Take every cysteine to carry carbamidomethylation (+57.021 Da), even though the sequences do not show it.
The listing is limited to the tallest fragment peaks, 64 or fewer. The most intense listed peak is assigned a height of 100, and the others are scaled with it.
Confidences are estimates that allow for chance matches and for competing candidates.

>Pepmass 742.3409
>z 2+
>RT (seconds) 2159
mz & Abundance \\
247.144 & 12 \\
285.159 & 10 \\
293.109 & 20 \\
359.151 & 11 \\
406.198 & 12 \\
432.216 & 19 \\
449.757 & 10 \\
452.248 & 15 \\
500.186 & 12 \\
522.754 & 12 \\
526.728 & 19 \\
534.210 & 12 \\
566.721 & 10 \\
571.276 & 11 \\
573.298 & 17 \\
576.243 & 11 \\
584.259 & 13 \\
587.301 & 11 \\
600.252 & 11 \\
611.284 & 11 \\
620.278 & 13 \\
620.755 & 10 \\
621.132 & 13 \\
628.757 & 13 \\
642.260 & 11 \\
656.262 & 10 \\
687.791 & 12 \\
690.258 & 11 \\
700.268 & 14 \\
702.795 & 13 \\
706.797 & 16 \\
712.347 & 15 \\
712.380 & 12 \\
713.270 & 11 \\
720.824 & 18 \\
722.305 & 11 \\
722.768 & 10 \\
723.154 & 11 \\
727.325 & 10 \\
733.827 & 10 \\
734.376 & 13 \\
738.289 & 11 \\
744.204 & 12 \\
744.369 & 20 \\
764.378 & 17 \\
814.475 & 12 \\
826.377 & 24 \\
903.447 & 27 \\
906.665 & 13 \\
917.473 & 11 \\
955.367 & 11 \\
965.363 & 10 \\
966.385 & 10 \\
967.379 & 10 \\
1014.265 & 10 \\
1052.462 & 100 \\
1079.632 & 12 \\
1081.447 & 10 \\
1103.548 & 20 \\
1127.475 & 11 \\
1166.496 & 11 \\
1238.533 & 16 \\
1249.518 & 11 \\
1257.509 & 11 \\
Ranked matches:
* VFANPEDCVTFGK	probable
Formula: C66H98N16O21S; Precursor mass error: -9.5 ppm; Share of listed intensity explained: 23%; Backbone bonds with an ion: 5 of 12; Observed mass: 1482.667 Da
Annotation:
247.144	b2
432.216	b4
452.248	y4
526.728	y9++
733.827	precursor-NH3++
826.377	y7
1052.462	y9
1166.496	y10

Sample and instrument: Recorded for this sample: organism: Macaca fascicularis; material: sperm. Protein digestion was performed with trypsin. These spectra were measured on timsTOF Pro.